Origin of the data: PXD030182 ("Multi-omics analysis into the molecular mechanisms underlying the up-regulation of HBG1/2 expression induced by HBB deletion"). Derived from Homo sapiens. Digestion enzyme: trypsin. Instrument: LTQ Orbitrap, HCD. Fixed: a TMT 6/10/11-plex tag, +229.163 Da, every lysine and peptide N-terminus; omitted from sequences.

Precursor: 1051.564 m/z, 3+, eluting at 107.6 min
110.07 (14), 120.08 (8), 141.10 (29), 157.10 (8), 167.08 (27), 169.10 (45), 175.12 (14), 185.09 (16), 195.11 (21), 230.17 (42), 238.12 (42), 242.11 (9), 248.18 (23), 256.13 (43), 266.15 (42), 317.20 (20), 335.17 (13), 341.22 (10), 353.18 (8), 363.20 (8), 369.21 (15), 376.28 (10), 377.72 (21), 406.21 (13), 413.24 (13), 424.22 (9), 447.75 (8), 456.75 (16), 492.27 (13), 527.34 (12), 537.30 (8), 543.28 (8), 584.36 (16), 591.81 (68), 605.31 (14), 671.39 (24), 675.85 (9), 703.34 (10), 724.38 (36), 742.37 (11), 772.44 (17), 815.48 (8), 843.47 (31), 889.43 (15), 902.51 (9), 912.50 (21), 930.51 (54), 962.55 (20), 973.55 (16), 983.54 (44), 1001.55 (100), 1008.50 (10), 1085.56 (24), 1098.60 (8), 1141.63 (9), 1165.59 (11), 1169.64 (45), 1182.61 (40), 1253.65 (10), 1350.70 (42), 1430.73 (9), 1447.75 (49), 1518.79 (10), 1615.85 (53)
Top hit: SPLGSTASAPAPSALPAPPAPPVFHGMLER
ID confidence: 99%
Lower-ranked matches: nothing close
Cleavages seen: 21 of 29
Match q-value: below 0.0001
From protein: Histone-lysine N-methyltransferase SETDB1 (SETDB1, Q15047)
Protein's organism: Homo sapiens
Observed mass: 3151.670 Da
Order not fixed by the main ion series: P2-L3, P12-L15, P22-V23, G26-E29
Peak assignments:
110.07,H immonium
120.08,F immonium
141.10,int AP-CO
157.10,int PS-CO
167.08,int PS-H2O
169.10,int AP
175.12,y1
185.09,int PS
195.11,int PP
230.17,intact tag
238.12,int SAP-H2O
256.13,int SAP
266.15,int PAP
317.20,b1
353.18,int PAPS
363.20,int PAPP
369.21,int PSAL
424.22,int PAPSA
527.34,b3
537.30,int PAPSAL
543.28,y9++
584.36,b4
591.81,y10++
605.31,y5
671.39,b5
675.85,y12++
724.38,y13++
742.37,y6
772.44,b6
815.48,a7
843.47,b7
889.43,y7
902.51,a8
912.50,b8-H2O
930.51,b8
973.55,a9
983.54,b9-H2O
1001.55,b9
1085.56,y9
1098.60,b10
1165.59,y10-NH3
1169.64,b11
1182.61,y10
1253.65,y11
1350.70,y12
1430.73,y13-NH3
1447.75,y13
1518.79,y14
1615.85,y15